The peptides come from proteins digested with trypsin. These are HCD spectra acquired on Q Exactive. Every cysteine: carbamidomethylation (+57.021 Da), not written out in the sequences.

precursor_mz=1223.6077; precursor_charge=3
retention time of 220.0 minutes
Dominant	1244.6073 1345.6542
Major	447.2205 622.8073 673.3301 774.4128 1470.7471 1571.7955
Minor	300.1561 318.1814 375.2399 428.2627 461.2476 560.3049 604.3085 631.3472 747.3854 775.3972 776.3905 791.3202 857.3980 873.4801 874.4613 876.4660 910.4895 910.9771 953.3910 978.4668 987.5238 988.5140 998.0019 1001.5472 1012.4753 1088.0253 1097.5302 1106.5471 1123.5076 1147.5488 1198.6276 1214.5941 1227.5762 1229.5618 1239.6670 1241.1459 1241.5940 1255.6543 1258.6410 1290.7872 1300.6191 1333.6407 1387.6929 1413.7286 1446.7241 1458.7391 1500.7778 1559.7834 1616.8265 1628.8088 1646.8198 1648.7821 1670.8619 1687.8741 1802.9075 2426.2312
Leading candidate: AVGFGDEDFGKPILGIAN(deam)GYSTITPCNVGLNDLSR, moderate, 70%; or AVGFGDEDFGKPILGIANGYSTITPCNVGLNDLSR via the M+1 peak, very weak, 25%
Precursor neutral mass: 3667.801 Da
Fragment assignments (first sequence): 375.2399 (y3); 604.3085 (y5); 774.4128 (y7); 873.4801 (y8); 987.5238 (y9); 1147.5488 (y10); 1244.6073 (y11); 622.8073 (y11^2+); 1345.6542 (y12); 673.3301 (y12^2+); 1458.7391 (y13); 1559.7834 (y14); 1646.8198 (y15); 791.3202 (b8); 1123.5076 (b11); 1333.6407 (b13); 1446.7241 (b14); 1616.8265 (b16); 1687.8741 (b17); 1802.9075 (b18); 1227.5762 (y11-NH3); 1628.8088 (y15-H2O); 1097.5302 (b22-NH3^2+); 300.1561 (internal IAN(deam))